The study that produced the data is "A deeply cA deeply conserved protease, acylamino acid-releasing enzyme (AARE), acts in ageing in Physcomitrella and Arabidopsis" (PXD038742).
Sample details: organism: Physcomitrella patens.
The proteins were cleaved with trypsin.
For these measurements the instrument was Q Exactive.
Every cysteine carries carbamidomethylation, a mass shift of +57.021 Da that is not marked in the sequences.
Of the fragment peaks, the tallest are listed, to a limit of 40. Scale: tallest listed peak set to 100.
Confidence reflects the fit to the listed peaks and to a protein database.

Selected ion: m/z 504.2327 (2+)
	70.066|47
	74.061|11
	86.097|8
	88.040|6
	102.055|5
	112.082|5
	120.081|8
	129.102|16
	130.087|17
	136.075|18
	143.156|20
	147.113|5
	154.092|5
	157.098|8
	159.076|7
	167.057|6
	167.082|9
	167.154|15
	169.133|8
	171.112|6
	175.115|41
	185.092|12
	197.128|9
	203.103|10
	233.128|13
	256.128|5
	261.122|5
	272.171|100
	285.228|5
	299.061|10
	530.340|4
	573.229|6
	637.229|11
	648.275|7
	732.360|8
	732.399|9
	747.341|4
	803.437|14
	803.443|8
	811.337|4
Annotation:
* 272.17 = y2
* 648.28 = y6
* 811.34 = y7
* 197.13 = b2
* 747.34 = y7-CH4SO
* 169.13 = a2
* 637.23 = int(PYGGM(+15.99)D)
* 70.07 = Imm-P
* 88.04 = Imm-D
* 136.08 = Imm-Y
Peptide call: VPYGGM(+15.99)DPR
Estimated confidence: fairly high
Calculated mass: 1006.4542 Da; Error: -3.3 ppm; Intensity explained: 42%; Backbone bonds with an ion: 3 of 8; Protein match: HMA domain-containing protein (LOC112286822, A0A2K1K2L6); Measured neutral mass: 1006.451 Da; Order not fixed by the main ion series: V1-P2, G4-D7, P8-R9